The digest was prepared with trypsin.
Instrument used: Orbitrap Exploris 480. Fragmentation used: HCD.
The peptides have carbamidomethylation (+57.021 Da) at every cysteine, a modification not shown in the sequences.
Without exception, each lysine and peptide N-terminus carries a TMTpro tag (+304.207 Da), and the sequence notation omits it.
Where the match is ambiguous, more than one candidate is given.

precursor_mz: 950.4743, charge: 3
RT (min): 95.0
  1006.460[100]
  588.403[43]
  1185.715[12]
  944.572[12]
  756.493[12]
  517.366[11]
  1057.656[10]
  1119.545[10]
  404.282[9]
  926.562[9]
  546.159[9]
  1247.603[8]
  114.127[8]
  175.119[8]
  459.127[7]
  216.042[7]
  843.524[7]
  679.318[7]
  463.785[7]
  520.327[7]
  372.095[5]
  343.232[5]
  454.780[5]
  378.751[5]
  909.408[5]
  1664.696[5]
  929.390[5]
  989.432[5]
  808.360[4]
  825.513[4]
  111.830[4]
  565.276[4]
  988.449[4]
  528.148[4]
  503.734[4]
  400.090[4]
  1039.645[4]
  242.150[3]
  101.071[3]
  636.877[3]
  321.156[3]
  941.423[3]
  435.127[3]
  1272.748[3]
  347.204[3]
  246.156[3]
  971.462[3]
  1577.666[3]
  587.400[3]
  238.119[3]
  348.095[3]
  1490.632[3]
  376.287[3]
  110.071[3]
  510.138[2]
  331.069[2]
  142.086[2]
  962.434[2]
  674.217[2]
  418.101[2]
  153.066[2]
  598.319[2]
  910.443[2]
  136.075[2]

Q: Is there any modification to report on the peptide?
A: Yes, list phosphorylation on Y12.

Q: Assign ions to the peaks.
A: {"175.119": "y1 +R", "246.156": "y2 +A", "347.204": "y3 +T", "565.276": "y5 +SM", "679.318": "y6 +N", "808.360": "y7 +E", "909.408": "y8 +T", "1006.460": "y9 +P", "503.734": "y9(2+)", "1119.545": "y10 +I", "1247.603": "y11 +Q", "1490.632": "y12 +Y[Phospho]", "1577.666": "y13 +S", "1664.696": "y14 +S", "404.282": "b1 +V", "517.366": "b2 +L", "588.403": "b3 +A", "756.493": "b5 +PA", "843.524": "b6 +S", "944.572": "b7 +T", "1057.656": "b8 +L", "1185.715": "b9 +Q", "1272.748": "b10 +S", "988.449": "y9-H2O", "989.432": "y9-NH3", "825.513": "b6-H2O", "926.562": "b7-H2O", "1039.645": "b8-H2O", "376.287": "a1", "242.150": "internal LQ", "331.069": "internal SY[Phospho]", "372.095": "internal Y[Phospho]Q", "400.090": "internal SSY[Phospho]-H2O", "418.101": "internal SSY[Phospho]", "459.127": "internal SY[Phospho]Q", "546.159": "internal QSSY[Phospho]", "598.319": "internal PASTLQ", "101.071": "Imm-Q", "136.075": "Imm-Y", "216.042": "Imm-Y(ph)"}

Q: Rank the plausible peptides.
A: VLAPASTLQSSY[Phospho]QIPTENSMTAR, 0.99

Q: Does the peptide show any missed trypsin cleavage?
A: It has none.

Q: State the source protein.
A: Desmoglein-2 (DSG2, Q14126), residues 1050 to 1072.

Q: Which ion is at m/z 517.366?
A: m/z 517.366 is labelled b2, which refers to the first 2 residues (VL), charge 1+.

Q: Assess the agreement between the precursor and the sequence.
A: The theoretical value, m/z 950.4740, yields a relative error of +0.3 ppm.